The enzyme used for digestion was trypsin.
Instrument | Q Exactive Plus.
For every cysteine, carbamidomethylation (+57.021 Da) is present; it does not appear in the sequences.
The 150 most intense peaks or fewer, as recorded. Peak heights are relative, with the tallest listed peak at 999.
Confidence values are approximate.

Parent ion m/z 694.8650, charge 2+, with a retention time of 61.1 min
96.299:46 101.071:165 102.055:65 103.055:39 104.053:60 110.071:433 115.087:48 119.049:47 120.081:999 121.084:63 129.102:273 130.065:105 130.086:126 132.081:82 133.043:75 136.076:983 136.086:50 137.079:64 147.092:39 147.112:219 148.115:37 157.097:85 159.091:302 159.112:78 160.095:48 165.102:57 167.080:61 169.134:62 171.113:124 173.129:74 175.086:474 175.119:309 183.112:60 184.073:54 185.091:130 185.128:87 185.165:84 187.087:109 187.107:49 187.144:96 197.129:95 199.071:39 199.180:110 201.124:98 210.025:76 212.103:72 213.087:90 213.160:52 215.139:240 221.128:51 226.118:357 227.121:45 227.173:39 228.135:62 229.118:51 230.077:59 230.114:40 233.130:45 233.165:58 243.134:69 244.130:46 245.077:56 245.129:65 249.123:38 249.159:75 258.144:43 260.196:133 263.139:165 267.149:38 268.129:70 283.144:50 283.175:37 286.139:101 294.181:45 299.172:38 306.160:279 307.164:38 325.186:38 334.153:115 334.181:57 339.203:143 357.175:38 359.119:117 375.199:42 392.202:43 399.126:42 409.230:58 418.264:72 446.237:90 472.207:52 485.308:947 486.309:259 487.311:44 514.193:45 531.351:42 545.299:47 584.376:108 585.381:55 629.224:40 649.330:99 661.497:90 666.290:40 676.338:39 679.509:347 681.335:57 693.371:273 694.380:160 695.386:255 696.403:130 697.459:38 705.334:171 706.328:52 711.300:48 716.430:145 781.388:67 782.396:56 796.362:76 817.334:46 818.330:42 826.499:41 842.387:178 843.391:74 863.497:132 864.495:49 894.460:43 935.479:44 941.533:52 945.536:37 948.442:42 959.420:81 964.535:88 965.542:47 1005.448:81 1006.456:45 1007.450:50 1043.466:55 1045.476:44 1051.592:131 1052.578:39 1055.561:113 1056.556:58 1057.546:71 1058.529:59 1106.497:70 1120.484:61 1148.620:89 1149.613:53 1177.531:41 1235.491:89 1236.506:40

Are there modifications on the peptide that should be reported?
No, nothing to report.

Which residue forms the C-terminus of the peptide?
K = lysine.

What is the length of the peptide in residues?
It has 11 residues.

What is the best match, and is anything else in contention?
FWNDEIVPQIK 99%

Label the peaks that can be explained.
147.112 = y1, 260.196 = y2, 485.308 = y4, 584.376 = y5, 697.459 = y6, 826.499 = y7, 941.533 = y8, 1055.561 = y9, 334.153 = b2, 129.102 = y1-18, 130.086 = y1-17, 306.160 = a2, 325.186 = internal-VPQ, 339.203 = internal-PQI, 359.119 = internal-NDE, 101.071 = Q immonium, 102.055 = E immonium, 120.081 = F immonium, 159.091 = W immonium, 121.084 = F immonium isotope, 148.115 = y1 isotope, 160.095 = W immonium isotope, 307.164 = a2 isotope, 486.309 = y4 isotope, 487.311 = y4 2nd isotope, 585.381 = y5 isotope, 1056.556 = y9 isotope

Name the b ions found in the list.
b2.